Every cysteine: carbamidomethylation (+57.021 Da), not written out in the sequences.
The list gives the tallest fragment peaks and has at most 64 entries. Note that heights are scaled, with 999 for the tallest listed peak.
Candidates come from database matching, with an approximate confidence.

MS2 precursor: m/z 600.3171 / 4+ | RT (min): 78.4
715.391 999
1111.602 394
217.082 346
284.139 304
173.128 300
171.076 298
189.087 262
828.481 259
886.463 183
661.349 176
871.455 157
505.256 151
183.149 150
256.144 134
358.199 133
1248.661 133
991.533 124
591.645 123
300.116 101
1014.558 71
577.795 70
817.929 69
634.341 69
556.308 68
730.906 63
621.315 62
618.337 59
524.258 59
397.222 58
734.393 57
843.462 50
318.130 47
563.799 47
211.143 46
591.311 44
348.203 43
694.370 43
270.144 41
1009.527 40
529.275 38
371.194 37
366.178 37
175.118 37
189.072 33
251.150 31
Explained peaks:
y6: 715.391
y9: 1111.602
b2: 217.082
int(PW): 284.139
a2: 189.087
y7: 828.481
y14^2: 886.463
y16^3: 661.349
y4: 505.256
int(PI-CO): 183.149
int(PW-CO): 256.144
y6^2: 358.199
y10: 1248.661
y16^2: 991.533
b3-H2O: 300.116
y8: 1014.558
y13^2: 817.929
y9^2: 556.308
int(PIHSW): 621.315
y5: 618.337
b13^3: 524.258
int(PWL): 397.222
int(PIHSWI): 734.393
b3: 318.130
int(PI): 211.143
y14^3: 591.311
int(PIH): 348.203
y17^3: 694.370
y1: 175.118
int(IH): 251.150
Putative peptide: TDTVPIHSWIHPWLPLMQAR (confidence 0.99)
Mods: none | Formula: C112H168N30O27S | Calculated mass: 2397.2416 Da | Share of listed intensity explained: 77% | Bonds covered: 13 of 19 | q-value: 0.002 | Source protein: Tuftelin-interacting protein 11 (Tfip11, Q9ERA6) | Protein's organism: Mus musculus | Specificity: one end was not made by the enzyme | Residues whose order the peaks leave open: T1-D2, P5-I6, S8-I10, M17-A19

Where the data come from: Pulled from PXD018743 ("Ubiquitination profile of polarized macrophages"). The analysed material came from Mus musculus. Sample details: material: macrophages; treatment: interleukin-4; extract: K-ε-GG ubiquitin remnant peptide enrichment. Digestion enzyme: trypsin. Which instrument and fragmentation? Q Exactive and HCD.